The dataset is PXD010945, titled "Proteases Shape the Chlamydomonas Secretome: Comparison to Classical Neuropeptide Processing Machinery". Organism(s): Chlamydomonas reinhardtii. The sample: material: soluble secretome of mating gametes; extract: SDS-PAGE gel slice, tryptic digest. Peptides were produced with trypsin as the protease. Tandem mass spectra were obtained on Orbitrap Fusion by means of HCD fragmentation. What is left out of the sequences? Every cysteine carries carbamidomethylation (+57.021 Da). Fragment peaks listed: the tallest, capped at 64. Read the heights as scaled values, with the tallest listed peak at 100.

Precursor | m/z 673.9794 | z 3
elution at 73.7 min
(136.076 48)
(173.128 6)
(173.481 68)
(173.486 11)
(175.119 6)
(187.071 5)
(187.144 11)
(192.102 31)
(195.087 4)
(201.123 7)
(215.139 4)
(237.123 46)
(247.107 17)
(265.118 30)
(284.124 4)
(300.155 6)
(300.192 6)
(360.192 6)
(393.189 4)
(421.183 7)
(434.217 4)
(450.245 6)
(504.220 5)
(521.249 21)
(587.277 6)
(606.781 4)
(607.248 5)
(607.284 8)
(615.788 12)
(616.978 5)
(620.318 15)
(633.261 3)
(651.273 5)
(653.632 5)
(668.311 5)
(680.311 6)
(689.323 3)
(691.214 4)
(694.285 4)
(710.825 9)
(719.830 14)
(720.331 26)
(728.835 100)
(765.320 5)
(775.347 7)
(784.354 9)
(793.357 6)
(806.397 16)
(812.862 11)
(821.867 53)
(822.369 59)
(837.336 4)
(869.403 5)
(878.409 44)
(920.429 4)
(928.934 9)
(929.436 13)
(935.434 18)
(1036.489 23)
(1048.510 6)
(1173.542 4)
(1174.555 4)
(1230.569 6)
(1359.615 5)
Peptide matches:
1. YTIGEPEGHTEWVSCVR | 0.99
PTMs: only the fixed ones
Chemical formula: C88H130N24O29S
Theoretical neutral mass: 2018.9156 Da
Precursor mass error: +0.4 ppm
Share of listed intensity explained: 73%
Bonds covered: 15 of 16
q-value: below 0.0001
Precursor neutral mass: 2018.916 Da
Order not fixed by the main ion series: C15-V16
Interpreted peaks:
136.076: imm Y
175.119: y1
187.071: int GE
187.144: int TI-CO
195.087: int GH
215.139: int TI
237.123: a2
247.107: b2-H2O
265.118: b2
284.124: int GEP
300.155: int IGE
360.192: b3-H2O
421.183: int PEGH
434.217: y3
504.220: y4-NH3
521.249: y4
587.277: y9++
606.781: y10-H2O++
615.788: y10++
620.318: y5
651.273: int PEGHTE
680.311: y11++
719.830: y12-H2O++
728.835: y12++
784.354: y13-H2O++
793.357: y13++
806.397: y6
812.862: y14-H2O++
821.867: y14++
822.369: y14++ iso1
869.403: y15-H2O++
878.409: y15++
928.934: y16++
929.436: y16++ iso1
935.434: y7
1036.489: y8
1173.542: y9
1174.555: y9 iso1
1230.569: y10
1359.615: y11